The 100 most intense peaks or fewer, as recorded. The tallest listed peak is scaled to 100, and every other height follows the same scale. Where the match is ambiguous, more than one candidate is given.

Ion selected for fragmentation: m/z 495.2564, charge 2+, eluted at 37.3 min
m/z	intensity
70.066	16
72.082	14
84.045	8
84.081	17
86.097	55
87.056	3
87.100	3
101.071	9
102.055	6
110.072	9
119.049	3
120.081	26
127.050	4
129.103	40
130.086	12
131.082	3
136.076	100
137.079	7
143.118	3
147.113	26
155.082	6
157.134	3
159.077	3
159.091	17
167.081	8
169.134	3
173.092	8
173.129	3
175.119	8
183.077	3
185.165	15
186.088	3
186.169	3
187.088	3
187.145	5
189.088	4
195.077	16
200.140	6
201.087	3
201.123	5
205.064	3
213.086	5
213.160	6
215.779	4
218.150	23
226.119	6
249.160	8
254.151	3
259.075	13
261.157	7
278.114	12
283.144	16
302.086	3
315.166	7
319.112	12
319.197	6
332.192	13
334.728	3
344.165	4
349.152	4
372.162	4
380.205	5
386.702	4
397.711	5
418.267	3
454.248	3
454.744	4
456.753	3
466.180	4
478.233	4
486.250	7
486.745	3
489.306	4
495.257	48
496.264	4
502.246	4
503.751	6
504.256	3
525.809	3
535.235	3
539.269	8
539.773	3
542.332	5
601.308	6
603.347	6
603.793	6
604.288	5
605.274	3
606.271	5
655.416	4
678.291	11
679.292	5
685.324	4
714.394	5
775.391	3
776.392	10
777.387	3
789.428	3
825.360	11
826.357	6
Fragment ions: 147.113 y1 | 218.150 y2 | 319.197 y3 | 418.267 y4 | 489.306 y5 | 603.347 y6 | 789.428 y7 | 201.087 b2 | 129.103 y1-H2O | 130.086 y1-NH3 | 200.140 y2-H2O | 201.123 y2-NH3 | 386.702 y7-NH3²⁺ | 183.077 b2-H2O | 102.055 a1 | 173.092 a2 | 486.250 precursor-H2O²⁺ | 486.745 precursor-NH3²⁺ | 495.257 precursor²⁺ | 72.082 imm(V) | 84.045 imm(E-H2O) | 84.081 imm(K-NH3) | 87.056 imm(N) | 159.091 imm(W)
Matches: {"EAWNAVTAK": "99%"}
Elemental formula: C44H68N12O14; Error: +0.5 ppm; Share of listed intensity explained: 31%; Bonds covered: 7 of 8; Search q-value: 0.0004; Protein match: Uncharacterized protein (Esi_0177_0008, D7FN77); Protein's organism: Ectocarpus siliculosus; Observed mass: 988.498 Da

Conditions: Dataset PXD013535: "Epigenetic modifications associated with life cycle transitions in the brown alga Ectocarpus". The material is from Ectocarpus siliculosus. Recorded for this sample: strain: Ec32; material: histones from isolated nuclei; extract: acid-extracted histones, SDS-PAGE gel band, protease digest. The protease used was trypsin. Which instrument and fragmentation? Q Exactive HF-X and HCD.